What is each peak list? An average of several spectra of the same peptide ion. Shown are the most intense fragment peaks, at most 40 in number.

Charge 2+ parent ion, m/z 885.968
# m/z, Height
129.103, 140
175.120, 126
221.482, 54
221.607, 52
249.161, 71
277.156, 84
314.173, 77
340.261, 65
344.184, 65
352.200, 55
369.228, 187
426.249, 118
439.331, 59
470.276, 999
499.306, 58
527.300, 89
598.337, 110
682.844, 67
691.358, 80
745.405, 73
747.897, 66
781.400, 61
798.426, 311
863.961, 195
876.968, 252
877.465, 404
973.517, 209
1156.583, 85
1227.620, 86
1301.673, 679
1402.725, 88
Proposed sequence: IYLHAFLDGRDTPPR [high, 99%]
Modified residues: none | Chemical formula: C81H123N23O22 | Calculated monoisotopic mass: 1769.9213 Da | Protein match: 2,3-bisphosphoglycerate-independent phosphoglycerate mutase (gpmI, P37689) | Species: Escherichia coli | Residues whose order the peaks leave open: I1-Y2, L7-D8, G9-D11
Matched peaks: 175.120 y1, 369.228 y3, 470.276 y4, 798.426 y7, 691.358 y12++, 747.897 y13++, 277.156 b2, 527.300 b4, 598.337 b5, 745.405 b6, 973.517 b8, 1301.673 b11, 1402.725 b12, 352.200 y3-NH3, 781.400 y7-NH3, 1156.583 y10-NH3, 1227.620 y11-NH3, 682.844 y12-NH3++, 249.161 a2, 499.306 a4, 876.968 precursor-H2O++, 877.465 precursor-NH3++

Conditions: The sample originates from Escherichia coli. Precursor fragmentation: HCD.